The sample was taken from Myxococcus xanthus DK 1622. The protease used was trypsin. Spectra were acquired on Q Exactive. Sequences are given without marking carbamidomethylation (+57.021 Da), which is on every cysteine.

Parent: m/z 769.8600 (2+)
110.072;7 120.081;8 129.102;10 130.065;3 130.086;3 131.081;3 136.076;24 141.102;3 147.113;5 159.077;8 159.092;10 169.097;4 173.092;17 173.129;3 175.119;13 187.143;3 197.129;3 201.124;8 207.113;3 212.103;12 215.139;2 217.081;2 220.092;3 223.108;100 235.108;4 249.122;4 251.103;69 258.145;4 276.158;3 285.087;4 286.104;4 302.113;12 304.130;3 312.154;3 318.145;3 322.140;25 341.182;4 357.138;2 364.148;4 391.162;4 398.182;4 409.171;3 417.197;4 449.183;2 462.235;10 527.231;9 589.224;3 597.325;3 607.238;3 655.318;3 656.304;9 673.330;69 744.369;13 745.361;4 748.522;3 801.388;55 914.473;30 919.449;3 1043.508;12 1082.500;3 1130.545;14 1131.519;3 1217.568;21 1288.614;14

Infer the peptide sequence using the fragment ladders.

The precursor ion at m/z 769.8600 carries charge 2+, so its neutral mass is 1537.705 Da.

y series, read from the C-terminus, beginning at water plus a proton (19.018):
y1 147.113: +128.095 = K
y2 276.158: +129.045 = E
y3 462.235: +186.077 = W
y5 673.330: +211.095 = a gap that could be N + P
y6 744.369: +71.039 = A
y7 801.388: +57.019 = G
y8 914.473: +113.085 = L/I
y9 1043.508: +129.035 = E
y10 1130.545: +87.037 = S
y11 1217.568: +87.023 = S
y12 1288.614: +71.046 = A
From the last y ion to the whole peptide (MH+): 250.10 = a gap that could be S + Y

From the N-terminus, the b series, with one proton (1.007) as its origin:
b2 251.103: +250.096 = a gap that could be S + Y
b3 322.140: +71.037 = A
b4 409.171: +87.031 = S

That gives <250.096>ASSELGA<211.095>WEK; these steps do not settle the rest. L = Leu or Ile.

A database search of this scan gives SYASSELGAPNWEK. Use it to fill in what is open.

250.096 Da is SY, whose residues add up to 250.095.
211.095 Da is PN, whose residues add up to 211.096.
Peptide mass: 1537.705 Da (calculated).

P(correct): 99%
Explained peaks: y1-H2O (129.102), y1-NH3 (130.086), internal AS-CO (131.081), Imm-Y (136.076), internal AP-CO (141.102), y1 (147.113), internal AS (159.077), Imm-W (159.092), internal AP (169.097), internal YA-CO (207.113), internal PN (212.103), internal SE (217.081), a2 (223.108), internal YA (235.108), b2 (251.103), y2-H2O (258.145), y2 (276.158), b3-H2O (304.130), b3 (322.140), b4-H2O (391.162), internal PNW (398.182), b4 (409.171), internal SSEL (417.197), y3 (462.235), b6-H2O (607.238), y5-H2O (655.318), y5-NH3 (656.304), y5 (673.330), y6 (744.369), y7 (801.388), y8 (914.473), y9 (1043.508), y10 (1130.545), y11 (1217.568), y12 (1288.614)